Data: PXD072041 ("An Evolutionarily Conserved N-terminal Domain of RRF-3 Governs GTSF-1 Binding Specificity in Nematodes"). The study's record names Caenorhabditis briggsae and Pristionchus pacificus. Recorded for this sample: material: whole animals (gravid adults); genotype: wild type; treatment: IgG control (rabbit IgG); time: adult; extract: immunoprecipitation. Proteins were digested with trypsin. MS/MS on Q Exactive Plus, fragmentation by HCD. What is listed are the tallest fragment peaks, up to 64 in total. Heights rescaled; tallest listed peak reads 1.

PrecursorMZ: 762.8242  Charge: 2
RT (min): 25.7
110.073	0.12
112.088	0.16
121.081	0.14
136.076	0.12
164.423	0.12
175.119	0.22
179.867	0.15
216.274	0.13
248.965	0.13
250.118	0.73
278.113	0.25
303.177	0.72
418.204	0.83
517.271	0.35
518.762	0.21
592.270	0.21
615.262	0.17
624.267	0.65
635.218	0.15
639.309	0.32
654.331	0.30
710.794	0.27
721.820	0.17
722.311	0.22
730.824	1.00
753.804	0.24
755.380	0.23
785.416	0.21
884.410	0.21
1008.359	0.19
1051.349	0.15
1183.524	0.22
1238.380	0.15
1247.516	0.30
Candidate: NYSM[+15.9949]EETHVN[+0.9840]GAR
Confidence in the match: near certain, 99%
Mods: oxidation on M4 and deamidation on N10
Calculated monoisotopic mass: 1523.6311 Da
Error: +1.8 ppm
Cleavages seen: 8 of 12
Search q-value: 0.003
Stretches of unproven order: N1-Y2, S3-E5, G11-A12
Annotation: 175.119: y1 | 303.177: y3 | 418.204: y4 | 517.271: y5 | 654.331: y6 | 755.380: y7 | 884.410: y8 | 1247.516: y11 | 624.267: y11(2+) | 278.113: b2 | 1008.359: b8 | 1183.524: y11-CH4SO | 592.270: y11-CH4SO(2+) | 615.262: y11-H2O(2+) | 250.118: a2 | 730.824: precursor-CH4SO(2+) | 110.073: immonium H | 112.088: immonium R-NH3 | 136.076: immonium Y